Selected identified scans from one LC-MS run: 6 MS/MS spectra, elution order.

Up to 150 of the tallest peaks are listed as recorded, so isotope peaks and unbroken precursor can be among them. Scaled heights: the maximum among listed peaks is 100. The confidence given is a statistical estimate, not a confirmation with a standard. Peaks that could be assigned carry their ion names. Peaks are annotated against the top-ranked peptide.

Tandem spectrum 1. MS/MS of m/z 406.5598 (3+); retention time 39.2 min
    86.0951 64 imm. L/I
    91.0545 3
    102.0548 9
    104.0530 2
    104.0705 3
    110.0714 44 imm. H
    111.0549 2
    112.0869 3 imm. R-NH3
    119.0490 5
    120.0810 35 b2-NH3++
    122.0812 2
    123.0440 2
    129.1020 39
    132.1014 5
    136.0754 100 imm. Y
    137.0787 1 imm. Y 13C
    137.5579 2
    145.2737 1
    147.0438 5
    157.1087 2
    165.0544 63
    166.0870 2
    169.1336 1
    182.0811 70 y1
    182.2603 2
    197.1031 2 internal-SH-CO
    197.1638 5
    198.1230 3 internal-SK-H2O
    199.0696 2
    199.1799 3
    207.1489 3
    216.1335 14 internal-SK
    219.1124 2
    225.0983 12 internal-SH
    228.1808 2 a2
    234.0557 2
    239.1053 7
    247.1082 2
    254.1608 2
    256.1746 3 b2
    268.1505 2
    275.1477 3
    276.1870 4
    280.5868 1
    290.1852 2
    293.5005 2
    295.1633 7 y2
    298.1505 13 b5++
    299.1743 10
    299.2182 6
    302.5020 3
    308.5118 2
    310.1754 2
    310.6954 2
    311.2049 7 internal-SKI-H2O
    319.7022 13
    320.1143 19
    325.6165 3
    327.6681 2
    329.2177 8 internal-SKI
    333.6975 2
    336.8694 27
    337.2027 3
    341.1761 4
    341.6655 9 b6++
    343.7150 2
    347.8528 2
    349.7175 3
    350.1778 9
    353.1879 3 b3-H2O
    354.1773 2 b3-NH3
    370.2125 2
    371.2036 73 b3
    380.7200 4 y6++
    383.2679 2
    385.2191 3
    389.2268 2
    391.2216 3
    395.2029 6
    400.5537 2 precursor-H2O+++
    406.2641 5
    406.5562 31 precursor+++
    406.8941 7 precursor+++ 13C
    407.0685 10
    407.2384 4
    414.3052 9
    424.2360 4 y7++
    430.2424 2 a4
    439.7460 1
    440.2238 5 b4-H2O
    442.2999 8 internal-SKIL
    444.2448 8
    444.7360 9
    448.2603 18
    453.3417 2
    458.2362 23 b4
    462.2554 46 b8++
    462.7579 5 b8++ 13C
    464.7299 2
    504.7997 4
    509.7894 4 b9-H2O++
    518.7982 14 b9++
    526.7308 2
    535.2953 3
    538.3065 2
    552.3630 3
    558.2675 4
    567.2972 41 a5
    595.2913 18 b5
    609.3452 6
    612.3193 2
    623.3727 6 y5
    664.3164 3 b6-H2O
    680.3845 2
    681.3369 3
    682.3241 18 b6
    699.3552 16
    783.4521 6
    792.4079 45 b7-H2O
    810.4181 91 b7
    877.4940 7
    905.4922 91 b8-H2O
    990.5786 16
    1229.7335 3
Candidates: {"RVDSHSKILY": "near certain"}
Precursor error: +0.9 ppm
Share of listed intensity explained: 67%
From protein: COP9 signalosome complex subunit 1 (GPS1, Q13098)
Order taken from the database: R1-V2

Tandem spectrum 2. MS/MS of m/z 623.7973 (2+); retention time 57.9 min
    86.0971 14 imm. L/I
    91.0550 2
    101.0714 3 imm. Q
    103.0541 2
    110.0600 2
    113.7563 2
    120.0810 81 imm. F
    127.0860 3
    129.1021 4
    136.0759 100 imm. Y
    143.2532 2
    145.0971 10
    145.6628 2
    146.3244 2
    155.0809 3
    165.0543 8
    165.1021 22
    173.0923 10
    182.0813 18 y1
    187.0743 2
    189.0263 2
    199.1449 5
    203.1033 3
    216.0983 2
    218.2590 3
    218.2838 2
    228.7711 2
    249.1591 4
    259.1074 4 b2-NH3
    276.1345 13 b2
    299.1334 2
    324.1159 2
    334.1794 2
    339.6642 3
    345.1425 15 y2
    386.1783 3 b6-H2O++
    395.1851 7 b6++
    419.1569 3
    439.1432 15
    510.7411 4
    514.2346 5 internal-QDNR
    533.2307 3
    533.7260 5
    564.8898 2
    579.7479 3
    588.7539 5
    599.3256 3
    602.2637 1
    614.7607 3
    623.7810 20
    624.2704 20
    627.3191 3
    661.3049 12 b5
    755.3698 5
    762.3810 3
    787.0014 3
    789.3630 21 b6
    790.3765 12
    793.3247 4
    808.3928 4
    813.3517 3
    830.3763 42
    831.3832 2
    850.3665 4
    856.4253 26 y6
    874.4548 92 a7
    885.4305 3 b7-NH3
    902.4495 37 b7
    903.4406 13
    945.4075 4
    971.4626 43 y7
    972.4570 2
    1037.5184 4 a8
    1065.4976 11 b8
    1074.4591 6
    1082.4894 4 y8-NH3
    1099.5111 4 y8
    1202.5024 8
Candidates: {"FQDNRQLYY": "near certain"}
Precursor error: +1.8 ppm
Share of listed intensity explained: 62%
From protein: Intermembrane lipid transfer protein VPS13D (VPS13D, Q5THJ4)
Order taken from the database: N4-R5

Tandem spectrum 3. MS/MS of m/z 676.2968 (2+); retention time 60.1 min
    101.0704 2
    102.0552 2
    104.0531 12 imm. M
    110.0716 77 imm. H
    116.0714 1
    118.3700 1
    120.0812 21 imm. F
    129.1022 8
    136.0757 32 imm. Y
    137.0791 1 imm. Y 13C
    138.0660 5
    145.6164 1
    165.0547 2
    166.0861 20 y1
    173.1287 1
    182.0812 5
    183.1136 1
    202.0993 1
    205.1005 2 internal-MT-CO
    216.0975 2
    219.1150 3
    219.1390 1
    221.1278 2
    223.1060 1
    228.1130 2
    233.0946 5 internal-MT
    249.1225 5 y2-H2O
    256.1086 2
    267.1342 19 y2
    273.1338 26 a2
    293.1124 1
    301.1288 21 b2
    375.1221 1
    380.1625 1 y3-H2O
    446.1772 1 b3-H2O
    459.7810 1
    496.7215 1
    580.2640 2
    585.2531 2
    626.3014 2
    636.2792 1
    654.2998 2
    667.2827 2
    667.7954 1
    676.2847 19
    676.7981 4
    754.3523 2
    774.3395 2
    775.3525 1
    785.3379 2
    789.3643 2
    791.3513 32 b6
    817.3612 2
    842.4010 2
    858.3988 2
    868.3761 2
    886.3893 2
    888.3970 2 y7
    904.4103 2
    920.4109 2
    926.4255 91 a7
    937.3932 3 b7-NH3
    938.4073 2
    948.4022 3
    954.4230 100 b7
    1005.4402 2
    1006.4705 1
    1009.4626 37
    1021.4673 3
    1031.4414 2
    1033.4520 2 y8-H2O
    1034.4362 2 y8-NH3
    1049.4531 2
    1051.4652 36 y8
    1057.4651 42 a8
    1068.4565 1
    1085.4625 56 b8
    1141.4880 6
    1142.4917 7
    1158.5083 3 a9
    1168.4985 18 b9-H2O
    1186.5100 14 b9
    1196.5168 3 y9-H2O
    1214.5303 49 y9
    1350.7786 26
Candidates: {"HYYRGNYMTF": "near certain"}
Precursor error: -1.8 ppm
Share of listed intensity explained: 78%
From protein: ATP-binding cassette sub-family F member 1 (ABCF1, Q8NE71)
Order taken from the database: R4-N6

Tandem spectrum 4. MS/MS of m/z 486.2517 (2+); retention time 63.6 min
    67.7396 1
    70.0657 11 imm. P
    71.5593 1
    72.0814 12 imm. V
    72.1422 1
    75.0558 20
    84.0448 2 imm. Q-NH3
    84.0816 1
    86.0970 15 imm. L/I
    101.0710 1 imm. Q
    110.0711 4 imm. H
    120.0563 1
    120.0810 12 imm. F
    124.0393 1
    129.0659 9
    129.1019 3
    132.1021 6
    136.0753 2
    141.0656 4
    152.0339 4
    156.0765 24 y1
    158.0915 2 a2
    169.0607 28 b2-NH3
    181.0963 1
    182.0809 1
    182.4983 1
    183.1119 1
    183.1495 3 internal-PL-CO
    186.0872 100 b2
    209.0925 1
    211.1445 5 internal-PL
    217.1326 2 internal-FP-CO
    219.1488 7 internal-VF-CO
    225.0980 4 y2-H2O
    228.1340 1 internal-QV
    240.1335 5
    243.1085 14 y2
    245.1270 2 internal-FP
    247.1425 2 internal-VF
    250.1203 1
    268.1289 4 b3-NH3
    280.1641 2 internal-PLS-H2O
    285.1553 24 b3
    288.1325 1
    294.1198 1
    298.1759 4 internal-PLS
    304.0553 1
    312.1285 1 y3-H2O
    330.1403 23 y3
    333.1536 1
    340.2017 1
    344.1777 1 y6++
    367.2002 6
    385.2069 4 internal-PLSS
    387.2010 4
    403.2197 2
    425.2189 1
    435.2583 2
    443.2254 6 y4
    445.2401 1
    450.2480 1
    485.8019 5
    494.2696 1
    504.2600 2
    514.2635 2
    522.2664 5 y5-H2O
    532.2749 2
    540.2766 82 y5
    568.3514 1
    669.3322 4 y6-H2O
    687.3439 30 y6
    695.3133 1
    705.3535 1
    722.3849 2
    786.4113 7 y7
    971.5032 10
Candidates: {"GQVFPLSSH": "near certain"}
Precursor error: +1.7 ppm
Share of listed intensity explained: 80%
From protein: Selenocysteine insertion sequence-binding protein 2-like (SECISBP2L, Q93073)
Order taken from the database: G1-Q2

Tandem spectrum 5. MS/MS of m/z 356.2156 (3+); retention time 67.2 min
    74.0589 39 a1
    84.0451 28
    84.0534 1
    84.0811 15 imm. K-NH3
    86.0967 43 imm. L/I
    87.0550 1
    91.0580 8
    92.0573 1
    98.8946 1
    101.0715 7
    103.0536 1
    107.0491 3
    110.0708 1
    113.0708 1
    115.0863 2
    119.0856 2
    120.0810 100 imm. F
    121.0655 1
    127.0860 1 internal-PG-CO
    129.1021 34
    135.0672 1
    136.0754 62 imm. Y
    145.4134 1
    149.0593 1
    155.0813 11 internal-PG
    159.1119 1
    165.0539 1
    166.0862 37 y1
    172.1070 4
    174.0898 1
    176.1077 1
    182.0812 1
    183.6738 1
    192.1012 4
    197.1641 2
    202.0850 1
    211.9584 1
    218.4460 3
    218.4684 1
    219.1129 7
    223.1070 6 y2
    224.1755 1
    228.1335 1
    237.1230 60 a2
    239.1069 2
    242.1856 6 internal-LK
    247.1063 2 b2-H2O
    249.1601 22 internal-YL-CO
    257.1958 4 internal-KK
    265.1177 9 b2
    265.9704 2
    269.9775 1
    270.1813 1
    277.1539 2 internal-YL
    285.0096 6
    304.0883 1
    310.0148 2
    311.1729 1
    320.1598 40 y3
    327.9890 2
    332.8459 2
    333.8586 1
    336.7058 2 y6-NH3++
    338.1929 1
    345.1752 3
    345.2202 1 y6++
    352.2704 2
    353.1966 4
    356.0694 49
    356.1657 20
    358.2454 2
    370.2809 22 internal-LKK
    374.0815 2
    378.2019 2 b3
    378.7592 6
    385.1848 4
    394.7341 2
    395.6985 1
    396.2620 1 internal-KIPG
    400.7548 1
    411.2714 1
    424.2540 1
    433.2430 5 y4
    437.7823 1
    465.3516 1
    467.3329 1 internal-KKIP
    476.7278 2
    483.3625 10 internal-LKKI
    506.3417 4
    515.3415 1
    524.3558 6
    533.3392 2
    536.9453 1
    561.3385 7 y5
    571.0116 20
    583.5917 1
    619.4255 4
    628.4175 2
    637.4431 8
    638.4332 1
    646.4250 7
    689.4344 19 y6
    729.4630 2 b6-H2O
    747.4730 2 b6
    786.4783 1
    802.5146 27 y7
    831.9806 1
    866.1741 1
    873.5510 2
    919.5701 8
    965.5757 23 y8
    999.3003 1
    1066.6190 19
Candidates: {"TYLKKIPGF": "near certain"}
Precursor error: +2.5 ppm
Share of listed intensity explained: 63%
From protein: Serine incorporator 3 (SERINC3, Q13530)
Order taken from the database: none

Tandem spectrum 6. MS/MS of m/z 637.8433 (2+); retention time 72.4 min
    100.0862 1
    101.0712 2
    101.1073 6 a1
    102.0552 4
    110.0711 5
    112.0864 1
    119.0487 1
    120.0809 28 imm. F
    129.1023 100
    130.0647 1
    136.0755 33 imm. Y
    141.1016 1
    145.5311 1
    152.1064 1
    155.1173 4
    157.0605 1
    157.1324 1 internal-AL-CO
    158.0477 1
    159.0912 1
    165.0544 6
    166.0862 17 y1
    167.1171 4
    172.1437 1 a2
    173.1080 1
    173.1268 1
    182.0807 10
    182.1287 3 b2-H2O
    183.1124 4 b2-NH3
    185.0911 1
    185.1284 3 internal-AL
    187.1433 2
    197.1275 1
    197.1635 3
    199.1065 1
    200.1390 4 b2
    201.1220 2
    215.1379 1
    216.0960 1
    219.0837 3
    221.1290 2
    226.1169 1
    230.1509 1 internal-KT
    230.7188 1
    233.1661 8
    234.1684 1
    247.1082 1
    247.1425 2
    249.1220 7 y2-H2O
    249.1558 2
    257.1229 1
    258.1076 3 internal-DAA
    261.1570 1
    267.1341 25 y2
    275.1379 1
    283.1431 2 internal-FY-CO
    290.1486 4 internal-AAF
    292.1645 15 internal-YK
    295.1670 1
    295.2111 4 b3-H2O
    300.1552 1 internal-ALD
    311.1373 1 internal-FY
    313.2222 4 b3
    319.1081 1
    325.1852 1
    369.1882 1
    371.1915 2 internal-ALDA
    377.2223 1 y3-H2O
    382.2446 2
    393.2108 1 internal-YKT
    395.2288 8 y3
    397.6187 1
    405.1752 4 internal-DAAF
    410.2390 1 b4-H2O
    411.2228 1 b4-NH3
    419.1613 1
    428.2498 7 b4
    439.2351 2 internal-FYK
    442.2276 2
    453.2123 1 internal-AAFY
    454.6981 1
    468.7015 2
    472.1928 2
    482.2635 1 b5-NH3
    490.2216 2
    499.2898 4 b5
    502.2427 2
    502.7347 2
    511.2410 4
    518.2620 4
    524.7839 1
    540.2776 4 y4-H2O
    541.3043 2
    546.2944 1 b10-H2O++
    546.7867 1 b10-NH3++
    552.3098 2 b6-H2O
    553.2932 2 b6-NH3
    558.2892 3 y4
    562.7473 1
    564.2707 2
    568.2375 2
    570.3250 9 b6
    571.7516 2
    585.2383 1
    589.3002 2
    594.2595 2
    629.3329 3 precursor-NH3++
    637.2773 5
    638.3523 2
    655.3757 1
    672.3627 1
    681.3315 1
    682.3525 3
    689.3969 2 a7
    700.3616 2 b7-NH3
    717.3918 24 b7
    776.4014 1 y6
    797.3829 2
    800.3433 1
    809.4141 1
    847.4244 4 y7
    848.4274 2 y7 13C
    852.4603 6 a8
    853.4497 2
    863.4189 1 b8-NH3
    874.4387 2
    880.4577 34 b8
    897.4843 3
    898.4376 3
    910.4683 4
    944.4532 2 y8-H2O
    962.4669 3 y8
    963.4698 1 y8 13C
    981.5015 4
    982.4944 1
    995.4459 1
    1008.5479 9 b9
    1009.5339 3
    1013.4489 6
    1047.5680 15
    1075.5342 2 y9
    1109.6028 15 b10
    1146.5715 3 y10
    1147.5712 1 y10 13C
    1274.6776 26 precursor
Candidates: {"KALDAAFYKTF": "near certain"}
Precursor error: +1.1 ppm
Share of listed intensity explained: 56%
From protein: RNA-binding protein RO60 (RO60, P10155)
Order taken from the database: none

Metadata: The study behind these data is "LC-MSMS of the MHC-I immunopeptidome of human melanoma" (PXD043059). Organism(s): Homo sapiens. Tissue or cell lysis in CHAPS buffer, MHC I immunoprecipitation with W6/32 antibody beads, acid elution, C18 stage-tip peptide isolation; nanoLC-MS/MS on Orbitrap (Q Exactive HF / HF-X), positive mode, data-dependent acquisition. The samples were not digested with a protease.